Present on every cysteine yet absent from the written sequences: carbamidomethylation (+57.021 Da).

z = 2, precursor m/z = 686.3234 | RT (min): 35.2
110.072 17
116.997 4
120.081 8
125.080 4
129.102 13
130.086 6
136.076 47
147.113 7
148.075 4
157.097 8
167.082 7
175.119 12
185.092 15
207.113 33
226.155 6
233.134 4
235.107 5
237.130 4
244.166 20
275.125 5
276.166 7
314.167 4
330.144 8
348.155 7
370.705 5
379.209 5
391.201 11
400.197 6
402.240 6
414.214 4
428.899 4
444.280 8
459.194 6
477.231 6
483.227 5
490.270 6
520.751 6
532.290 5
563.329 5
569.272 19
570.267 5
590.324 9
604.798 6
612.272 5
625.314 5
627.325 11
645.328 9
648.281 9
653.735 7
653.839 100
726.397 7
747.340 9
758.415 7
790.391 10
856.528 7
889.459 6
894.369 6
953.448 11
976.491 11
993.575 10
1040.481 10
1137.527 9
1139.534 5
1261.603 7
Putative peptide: YAPSYYHVM(+15.99)PK
Assignment confidence: almost certain, 99%
Mods: oxidation on M9
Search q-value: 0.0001
Protein match: ATPase family AAA domain-containing protein 2 (ATAD2, Q6PL18)
Measured neutral mass: 1370.632 Da
Order not fixed by the main ion series: none
Ion assignments:
147.113,y1
244.166,y2
391.201,y3
490.270,y4
627.325,y5
314.167,y5^2
790.391,y6
953.448,y7
477.231,y7^2
1040.481,y8
520.751,y8^2
1137.527,y9
569.272,y9^2
604.798,y10^2
235.107,b2
129.102,y1-18
130.086,y1-17
226.155,y2-18
563.329,y5-64
726.397,y6-64
889.459,y7-64
976.491,y8-64
207.113,a2
330.144,internal PSY-18
348.155,internal PSY
400.197,internal YHV
648.281,internal PSYYH
747.340,internal PSYYHV
110.072,immonium H
136.076,immonium Y

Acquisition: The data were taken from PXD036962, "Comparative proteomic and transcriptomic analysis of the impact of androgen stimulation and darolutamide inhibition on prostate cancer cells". Sample from Homo sapiens. Sample conditions: strain: VCaP; material: prostate cancer cell line. Proteins were cut into peptides with trypsin. MS instrument: Q Exactive Plus | fragmentation: HCD.